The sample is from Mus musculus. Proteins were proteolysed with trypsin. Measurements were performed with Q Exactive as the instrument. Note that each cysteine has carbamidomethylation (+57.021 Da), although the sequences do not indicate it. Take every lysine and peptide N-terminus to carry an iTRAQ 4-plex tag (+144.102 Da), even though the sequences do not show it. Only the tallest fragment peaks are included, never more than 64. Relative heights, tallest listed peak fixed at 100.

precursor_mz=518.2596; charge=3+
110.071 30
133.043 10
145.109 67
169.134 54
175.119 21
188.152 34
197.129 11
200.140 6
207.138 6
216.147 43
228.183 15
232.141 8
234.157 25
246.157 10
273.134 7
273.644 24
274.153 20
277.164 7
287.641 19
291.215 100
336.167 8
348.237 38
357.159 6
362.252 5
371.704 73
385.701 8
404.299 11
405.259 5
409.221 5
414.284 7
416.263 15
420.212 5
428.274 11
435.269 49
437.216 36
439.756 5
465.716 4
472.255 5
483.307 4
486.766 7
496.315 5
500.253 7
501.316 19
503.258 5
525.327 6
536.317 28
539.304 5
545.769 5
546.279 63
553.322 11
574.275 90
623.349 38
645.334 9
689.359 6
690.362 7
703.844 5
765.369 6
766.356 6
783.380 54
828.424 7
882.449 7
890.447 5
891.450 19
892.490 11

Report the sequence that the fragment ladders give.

The uncharged mass of the precursor at m/z 518.2596 (3+) is 1551.757 Da.

Start at 19.018 (water plus a proton) and follow the y series from the C-terminus:
y1 291.215: +272.197 = K(+144.10)
y2 348.237: +57.022 = G
y3 435.269: +87.032 = S
y4 536.317: +101.048 = T
y5 623.349: +87.032 = S
y6 783.380: +160.031 = C(+57.02)
y7 882.449: +99.069 = V
The gap from the last y ion to the whole peptide (MH+) is 670.32, which corresponds to an unassigned stretch

b series (read from the N-terminus; start 1.007, a proton):
b1 274.153: +273.146 = E with the terminal +144.10
b2 437.216: +163.063 = Y
b3 574.275: +137.059 = H

Across the two ladders, b 574.275 to the complement of y 882.449: 97.05 = P

Matched peptide: EYHPVCSTSGK. Calculated mass: 1551.760 Da.

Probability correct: 99%
Fragment annotation:
y1: 291.215
b3: 574.275
cleaved tag: 145.109
a3: 546.279
internal-PV-CO: 169.134
y6: 783.380
y3: 435.269
y2: 348.237
y5: 623.349
b2: 437.216
H immonium: 110.071
y4: 536.317
b1: 274.153
b3^2+: 287.641
internal-PV: 197.129
C(cam) immonium: 133.043
a1: 246.157
b5^2+: 385.701
b4^2+: 336.167
y7: 882.449
y6-H2O: 765.369
y6-NH3: 766.356
internal-PVC: 357.159
a2: 409.221
b6^2+: 465.716